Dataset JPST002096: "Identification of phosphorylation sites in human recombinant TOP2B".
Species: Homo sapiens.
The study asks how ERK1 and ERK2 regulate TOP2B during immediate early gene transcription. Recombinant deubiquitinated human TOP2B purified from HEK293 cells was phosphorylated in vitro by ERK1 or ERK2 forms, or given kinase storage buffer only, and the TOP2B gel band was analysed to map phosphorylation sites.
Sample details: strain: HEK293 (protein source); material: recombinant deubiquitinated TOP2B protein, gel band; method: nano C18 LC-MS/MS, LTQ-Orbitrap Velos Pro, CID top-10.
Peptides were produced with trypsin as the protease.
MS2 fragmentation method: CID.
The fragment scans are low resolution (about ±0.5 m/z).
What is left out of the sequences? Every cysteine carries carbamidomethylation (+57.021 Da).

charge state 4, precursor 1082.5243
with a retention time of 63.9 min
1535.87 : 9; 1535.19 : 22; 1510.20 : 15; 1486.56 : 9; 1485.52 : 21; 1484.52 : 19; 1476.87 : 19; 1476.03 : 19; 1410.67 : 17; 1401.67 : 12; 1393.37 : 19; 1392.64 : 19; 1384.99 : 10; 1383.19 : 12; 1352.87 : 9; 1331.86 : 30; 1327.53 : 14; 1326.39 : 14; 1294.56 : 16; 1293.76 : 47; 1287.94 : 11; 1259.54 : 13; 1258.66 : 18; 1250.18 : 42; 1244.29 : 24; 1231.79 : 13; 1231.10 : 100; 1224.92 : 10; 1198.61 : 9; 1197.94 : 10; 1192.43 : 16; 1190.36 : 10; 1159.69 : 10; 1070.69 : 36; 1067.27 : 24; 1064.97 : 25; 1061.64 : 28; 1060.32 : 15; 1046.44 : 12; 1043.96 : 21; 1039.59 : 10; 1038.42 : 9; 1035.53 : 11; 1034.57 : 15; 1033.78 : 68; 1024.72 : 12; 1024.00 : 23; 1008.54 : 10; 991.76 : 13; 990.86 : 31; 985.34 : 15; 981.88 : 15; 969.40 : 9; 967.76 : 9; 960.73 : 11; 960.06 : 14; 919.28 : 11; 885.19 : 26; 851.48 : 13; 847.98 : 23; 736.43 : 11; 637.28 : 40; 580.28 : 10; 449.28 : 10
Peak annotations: 449.28 = y3 +NCR; 580.28 = y4 +M; 637.28 = y5 +G; 736.43 = y6 +V; 851.48 = y7 +D; 1258.66 = y10 +YDE; 1033.78 = b18++; 1392.64 = b24++; 1485.52 = b25++ +W; 990.86 = b25+++; 1535.19 = b26++ +V; 1231.10 = b31+++; 1293.76 = b33+++ +GM; 1384.99 = b35+++ +NC; 1024.72 = b18-H2O++; 1259.54 = y10 M+1
Leading candidate: TQLEHILLRPDTYIGSVEPLTQFMWVYDEDVGMNCR via the M+1 peak
Conf.: 55%
Alternatives: TQ(+0.98)LEHILLRPDTYIGSVEPLTQFMWVYDEDVGMNCR (prob. 25%)
Neutral mass: 4326.068 Da (M+1 peak)